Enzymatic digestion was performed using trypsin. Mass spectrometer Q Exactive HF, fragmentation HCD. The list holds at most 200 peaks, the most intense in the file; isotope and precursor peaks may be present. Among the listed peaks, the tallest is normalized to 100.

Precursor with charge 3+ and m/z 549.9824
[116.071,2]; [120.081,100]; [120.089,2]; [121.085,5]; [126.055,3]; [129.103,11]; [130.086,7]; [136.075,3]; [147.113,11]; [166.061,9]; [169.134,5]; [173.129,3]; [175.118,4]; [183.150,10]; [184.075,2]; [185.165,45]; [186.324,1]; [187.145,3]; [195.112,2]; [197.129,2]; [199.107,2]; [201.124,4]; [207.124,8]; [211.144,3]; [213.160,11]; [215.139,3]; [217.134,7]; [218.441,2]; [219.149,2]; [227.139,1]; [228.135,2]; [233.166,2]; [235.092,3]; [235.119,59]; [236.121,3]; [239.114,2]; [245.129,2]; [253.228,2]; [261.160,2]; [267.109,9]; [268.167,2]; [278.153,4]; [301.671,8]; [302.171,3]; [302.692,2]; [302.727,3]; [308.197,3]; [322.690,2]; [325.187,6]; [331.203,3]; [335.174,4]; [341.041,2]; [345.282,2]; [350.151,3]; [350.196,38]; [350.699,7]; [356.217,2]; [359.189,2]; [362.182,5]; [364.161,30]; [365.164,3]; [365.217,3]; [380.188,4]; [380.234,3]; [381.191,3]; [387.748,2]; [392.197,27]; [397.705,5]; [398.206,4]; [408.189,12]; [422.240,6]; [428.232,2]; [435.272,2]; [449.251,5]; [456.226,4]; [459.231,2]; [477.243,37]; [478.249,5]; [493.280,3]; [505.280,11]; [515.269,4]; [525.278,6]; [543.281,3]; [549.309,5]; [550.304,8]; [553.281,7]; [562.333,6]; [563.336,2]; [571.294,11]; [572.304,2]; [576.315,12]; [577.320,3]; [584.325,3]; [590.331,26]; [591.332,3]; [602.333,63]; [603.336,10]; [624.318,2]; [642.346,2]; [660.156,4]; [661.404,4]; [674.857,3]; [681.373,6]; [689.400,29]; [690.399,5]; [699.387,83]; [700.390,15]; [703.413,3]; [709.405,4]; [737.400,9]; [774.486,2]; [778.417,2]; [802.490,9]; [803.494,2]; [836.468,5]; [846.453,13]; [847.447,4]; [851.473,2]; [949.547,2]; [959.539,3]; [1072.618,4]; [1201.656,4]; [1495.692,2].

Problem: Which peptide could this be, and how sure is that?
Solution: VIPHELIFPPIGGMK
Assignment confidence: very high, 99%
Lower-ranked matches: none

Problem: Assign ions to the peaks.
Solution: [(120.081, "imm. F"), (121.085, "imm. F 13C"), (129.103, "y1-H2O"), (130.086, "y1-NH3"), (147.113, "y1"), (183.150, "IP-CO internal"), (185.165, "a2"), (195.112, "PP internal"), (207.124, "PH-CO internal"), (211.144, "IP internal"), (213.160, "b2"), (217.134, "FP-CO internal"), (228.135, "IGG internal"), (233.166, "IF-CO internal"), (235.119, "PH internal"), (236.121, "PH internal 13C"), (239.114, "HE-CO internal"), (245.129, "FP internal"), (261.160, "IF internal"), (267.109, "HE internal"), (268.167, "PIG internal"), (278.153, "y2"), (301.671, "y6^2"), (302.171, "y6^2 13C"), (308.197, "PPI internal"), (325.187, "PIGG internal"), (335.174, "y3"), (350.196, "y7^2"), (350.699, "y7^2 13C"), (356.217, "ELI internal"), (364.161, "PHE internal"), (365.164, "PHE internal 13C"), (365.217, "PPIG internal"), (392.197, "y4"), (422.240, "PPIGG internal"), (456.226, "PIGGM internal"), (477.243, "IPHE internal"), (478.249, "IPHE internal 13C"), (493.280, "HELI internal"), (505.280, "y5"), (553.281, "PPIGGM internal"), (576.315, "b5"), (577.320, "b5 13C"), (590.331, "PHELI internal"), (591.332, "PHELI internal 13C"), (602.333, "y6"), (603.336, "y6 13C"), (661.404, "a6"), (689.400, "b6"), (690.399, "b6 13C"), (699.387, "y7"), (700.390, "y7 13C"), (737.400, "PHELIF internal"), (774.486, "a7"), (802.490, "b7"), (803.494, "b7 13C"), (846.453, "y8"), (949.547, "b8"), (959.539, "y9"), (1072.618, "y10"), (1201.656, "y11")]

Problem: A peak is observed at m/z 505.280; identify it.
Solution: The peak at m/z 505.280 is the ion y5, which here means the last 5 residues (IGGMK), charge 1+.

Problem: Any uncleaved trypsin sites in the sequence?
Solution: None were missed.